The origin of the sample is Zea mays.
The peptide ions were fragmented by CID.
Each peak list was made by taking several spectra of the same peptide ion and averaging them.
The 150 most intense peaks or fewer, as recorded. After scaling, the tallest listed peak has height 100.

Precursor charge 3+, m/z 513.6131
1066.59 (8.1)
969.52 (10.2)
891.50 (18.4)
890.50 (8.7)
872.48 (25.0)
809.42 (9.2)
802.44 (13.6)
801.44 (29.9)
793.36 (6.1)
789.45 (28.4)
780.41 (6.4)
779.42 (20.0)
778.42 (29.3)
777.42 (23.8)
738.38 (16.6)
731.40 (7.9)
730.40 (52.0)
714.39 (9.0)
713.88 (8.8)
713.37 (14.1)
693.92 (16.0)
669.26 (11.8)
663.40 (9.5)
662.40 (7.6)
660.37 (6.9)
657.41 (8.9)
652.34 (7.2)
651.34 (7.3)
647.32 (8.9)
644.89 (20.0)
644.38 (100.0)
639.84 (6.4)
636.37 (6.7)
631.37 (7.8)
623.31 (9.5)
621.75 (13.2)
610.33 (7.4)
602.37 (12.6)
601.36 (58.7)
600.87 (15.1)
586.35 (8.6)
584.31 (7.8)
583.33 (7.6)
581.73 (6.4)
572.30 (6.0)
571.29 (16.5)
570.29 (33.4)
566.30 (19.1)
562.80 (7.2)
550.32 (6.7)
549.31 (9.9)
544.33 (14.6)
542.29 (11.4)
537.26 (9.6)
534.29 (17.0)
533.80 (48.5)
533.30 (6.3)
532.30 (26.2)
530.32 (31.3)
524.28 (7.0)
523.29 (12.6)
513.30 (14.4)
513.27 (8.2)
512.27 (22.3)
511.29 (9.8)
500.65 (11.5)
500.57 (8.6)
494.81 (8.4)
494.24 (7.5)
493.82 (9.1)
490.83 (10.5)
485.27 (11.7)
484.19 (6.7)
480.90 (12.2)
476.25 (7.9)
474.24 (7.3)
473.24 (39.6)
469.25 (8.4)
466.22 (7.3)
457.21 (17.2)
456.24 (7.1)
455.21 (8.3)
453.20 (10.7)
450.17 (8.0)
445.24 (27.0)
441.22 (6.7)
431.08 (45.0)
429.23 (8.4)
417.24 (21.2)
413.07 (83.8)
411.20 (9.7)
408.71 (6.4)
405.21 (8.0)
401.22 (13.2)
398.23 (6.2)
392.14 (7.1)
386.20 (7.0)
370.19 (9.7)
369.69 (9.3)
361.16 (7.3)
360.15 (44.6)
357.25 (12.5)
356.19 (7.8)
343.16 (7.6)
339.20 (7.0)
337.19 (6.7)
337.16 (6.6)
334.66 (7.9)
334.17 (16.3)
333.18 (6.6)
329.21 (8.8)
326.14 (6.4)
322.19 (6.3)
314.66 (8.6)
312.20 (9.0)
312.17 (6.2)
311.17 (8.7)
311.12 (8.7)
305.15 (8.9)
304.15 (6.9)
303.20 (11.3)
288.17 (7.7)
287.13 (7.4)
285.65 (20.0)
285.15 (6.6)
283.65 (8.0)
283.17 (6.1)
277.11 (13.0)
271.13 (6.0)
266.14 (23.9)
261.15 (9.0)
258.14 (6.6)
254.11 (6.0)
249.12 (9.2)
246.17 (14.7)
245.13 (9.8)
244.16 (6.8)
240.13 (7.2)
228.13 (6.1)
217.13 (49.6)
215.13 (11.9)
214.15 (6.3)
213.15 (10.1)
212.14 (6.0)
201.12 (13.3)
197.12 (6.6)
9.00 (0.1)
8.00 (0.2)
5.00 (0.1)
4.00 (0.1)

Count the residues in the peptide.
Peptide length = 15 residues.

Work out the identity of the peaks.
ion	m/z
y_6	601.36
y_7	730.40
a_2	217.13
y_11²⁺	533.80
b_3	360.15
b_4	473.24
b_5	570.29
y_5	530.32
y_8	801.44
a_4	445.24
y_9	872.48
int(PPA)	266.14
y_4	417.24
y_11²⁺ isotope	534.29
b_7	738.38
b_5 isotope	571.29
y_7-NH3	713.37
y_8 isotope	802.44
y_8²⁺	401.22
y_6 isotope	602.37
y_10²⁺	485.27
a_5	542.29
y_3	303.20
y_10	969.52
b_2	245.13
int(PPAAEA)	537.26
b_8	809.42
y_11	1066.59
y_7 isotope	731.40
int(ALNG)	356.19
b_3 isotope	361.16
b_4 isotope	474.24
int(PPAAE)	466.22
int(PAA)	240.13
int(PPAA)	337.19
int(LNG)	285.15
int(NGV)	271.13
b_5 2nd isotope	572.30

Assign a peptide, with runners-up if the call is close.
MLDIPPAAEALNGVK 0.99

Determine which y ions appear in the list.
y3, y4, y5, y6, y7, y8, y9, y10 and y11.